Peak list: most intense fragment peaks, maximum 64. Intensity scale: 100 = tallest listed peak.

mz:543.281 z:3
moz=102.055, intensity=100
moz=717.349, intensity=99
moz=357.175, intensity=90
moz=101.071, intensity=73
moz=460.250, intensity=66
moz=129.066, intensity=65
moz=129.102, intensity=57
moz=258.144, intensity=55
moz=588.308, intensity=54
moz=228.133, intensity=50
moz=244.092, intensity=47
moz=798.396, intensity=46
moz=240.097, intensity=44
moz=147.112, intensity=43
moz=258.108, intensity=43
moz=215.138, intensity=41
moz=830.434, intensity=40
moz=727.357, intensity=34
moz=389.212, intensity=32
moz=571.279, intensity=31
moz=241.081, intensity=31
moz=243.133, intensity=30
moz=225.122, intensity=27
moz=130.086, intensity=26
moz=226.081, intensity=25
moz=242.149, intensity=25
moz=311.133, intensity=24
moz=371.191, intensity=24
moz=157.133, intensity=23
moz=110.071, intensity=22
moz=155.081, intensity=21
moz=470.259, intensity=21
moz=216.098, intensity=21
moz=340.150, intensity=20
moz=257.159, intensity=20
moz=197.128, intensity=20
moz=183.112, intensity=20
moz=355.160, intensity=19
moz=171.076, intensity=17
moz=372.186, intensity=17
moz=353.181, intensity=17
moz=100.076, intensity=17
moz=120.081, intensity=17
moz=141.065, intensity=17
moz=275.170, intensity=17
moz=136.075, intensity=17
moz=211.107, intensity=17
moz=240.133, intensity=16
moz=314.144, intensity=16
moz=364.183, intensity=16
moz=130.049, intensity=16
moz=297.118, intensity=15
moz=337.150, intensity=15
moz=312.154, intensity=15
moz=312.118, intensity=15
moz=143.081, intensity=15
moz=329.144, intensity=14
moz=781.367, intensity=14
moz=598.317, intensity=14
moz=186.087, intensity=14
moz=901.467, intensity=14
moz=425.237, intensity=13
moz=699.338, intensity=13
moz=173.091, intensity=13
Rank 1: INELQEALEQANQK [confident, 99%]
Matched intensity: 76% | Residues whose order the peaks leave open: I1-N2
Peak assignments: 101.071 [immonium Q], 102.055 [immonium E], 129.102 [y1-H2O], 130.086 [y1-NH3], 147.112 [y1], 186.087 [int(AN)], 211.107 [b2-NH3], 215.138 [int(EL-CO)], 216.098 [int(NE-CO)], 225.122 [int(EL-H2O)], 226.081 [int(NE-H2O)], 228.133 [b2], 240.097 [int(QE-H2O)], 242.149 [int(LQ)], 243.133 [int(EL)], 244.092 [int(NE)], 257.159 [y2-H2O], 258.108 [int(QE)], 258.144 [y2-NH3], 275.170 [y2], 311.133 [int(QEA-H2O)], 314.144 [int(QAN)], 329.144 [int(QEA)], 340.150 [b3-NH3], 353.181 [int(ELQ-H2O)], 357.175 [b3], 371.191 [int(ELQ)], 372.186 [y3-NH3], 389.212 [y3], 460.250 [y4], 470.259 [b4], 571.279 [y5-NH3], 588.308 [y5], 598.317 [b5], 699.338 [y6-H2O], 717.349 [y6], 727.357 [b6], 781.367 [b7-NH3], 798.396 [b7], 830.434 [y7], 901.467 [y8]

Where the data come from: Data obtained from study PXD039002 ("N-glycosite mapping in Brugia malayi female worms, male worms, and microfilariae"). Origin (species): Brugia malayi. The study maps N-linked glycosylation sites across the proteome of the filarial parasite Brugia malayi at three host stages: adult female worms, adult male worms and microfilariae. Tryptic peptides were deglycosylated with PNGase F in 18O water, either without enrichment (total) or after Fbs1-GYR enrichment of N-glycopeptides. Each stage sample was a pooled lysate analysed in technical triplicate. Recorded for this sample: material: whole worms; time: adult male; treatment: PNGase F deglycosylation in 18O water; extract: total tryptic peptides (no enrichment). Protease: trypsin. The instrument in this experiment was Q Exactive.